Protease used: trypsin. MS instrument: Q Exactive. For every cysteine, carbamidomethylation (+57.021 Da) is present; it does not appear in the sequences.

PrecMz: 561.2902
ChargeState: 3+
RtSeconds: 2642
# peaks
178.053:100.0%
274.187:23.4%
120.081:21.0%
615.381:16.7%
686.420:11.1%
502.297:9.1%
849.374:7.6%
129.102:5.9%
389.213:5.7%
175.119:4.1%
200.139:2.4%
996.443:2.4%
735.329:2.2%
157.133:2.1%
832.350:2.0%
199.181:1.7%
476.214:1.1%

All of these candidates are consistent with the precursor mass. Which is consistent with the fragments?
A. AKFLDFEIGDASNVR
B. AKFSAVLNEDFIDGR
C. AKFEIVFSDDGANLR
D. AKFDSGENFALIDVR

Answer: D (AKFDSGENFALIDVR).

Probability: 0.99
Fragment annotation:
274.19,y2
120.08,F immonium
615.38,y5
686.42,y6
502.30,y4
849.37,b8
389.21,y3
175.12,y1
200.14,b2
996.44,b9
735.33,b7
832.35,b8-NH3